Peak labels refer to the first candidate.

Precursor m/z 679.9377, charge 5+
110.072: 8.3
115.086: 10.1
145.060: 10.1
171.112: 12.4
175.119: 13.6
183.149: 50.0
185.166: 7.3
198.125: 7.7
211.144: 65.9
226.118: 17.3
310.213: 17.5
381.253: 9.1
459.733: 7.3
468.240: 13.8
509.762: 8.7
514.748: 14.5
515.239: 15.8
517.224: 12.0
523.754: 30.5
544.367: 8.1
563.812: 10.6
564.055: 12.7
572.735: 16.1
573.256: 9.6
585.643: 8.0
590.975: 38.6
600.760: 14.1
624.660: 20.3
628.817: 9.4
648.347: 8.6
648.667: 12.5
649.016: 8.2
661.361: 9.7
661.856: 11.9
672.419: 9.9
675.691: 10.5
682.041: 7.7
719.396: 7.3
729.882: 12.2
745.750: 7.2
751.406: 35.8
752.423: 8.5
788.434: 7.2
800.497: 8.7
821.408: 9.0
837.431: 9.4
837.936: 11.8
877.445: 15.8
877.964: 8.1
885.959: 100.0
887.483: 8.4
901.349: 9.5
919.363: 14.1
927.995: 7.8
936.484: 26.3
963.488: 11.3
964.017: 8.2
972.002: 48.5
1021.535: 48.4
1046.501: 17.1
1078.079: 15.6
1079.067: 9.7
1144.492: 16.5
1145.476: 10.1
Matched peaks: y1 at 175.119 | y4 at 544.367 | y5 at 672.419 | y10^2 at 661.361 | y11^2 at 729.882 | y13^2 at 837.431 | y14^2 at 885.959 | y14^3 at 590.975 | y15^2 at 936.484 | y15^3 at 624.660 | y16^2 at 972.002 | y16^3 at 648.347 | y17^2 at 1021.535 | y18^2 at 1078.079 | y19^3 at 751.406 | b2 at 145.060 | b9 at 919.363 | b11 at 1144.492 | b11^2 at 572.735 | y14-NH3^2 at 877.445 | y16-NH3^2 at 963.488 | b9-H2O at 901.349 | b10-H3PO4^2 at 459.733 | b11-H3PO4 at 1046.501 | b11-H3PO4^2 at 523.754 | b13-H3PO4^2 at 628.817 | VA internal at 171.112 | PL-CO internal at 183.149 | PQ-CO internal at 198.125 | PL internal at 211.144 | PQ internal at 226.118 | PLV internal at 310.213 | PLVA internal at 381.253 | H immonium at 110.072 | y13^2 M+1 at 837.936
Proposed peptides:
- GSAS(ph)PHKSSPQPLVATPSQHHQQQQQQIKR	favoured
- GSASPHKSS(ph)PQPLVATPSQHHQQQQQQIKR	outside chance
Source protein: CXXC-type zinc finger protein 1 (CXXC1, Q9P0U4)
Position in protein: 135-164
Organism: Homo sapiens
Measured neutral mass: 3394.652 Da

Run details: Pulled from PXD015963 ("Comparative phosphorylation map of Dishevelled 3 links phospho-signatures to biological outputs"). The sample originates from Homo sapiens. Proteins were subjected to digestion with trypsin. Acquisition details: instrument LTQ Orbitrap Elite, fragmentation HCD.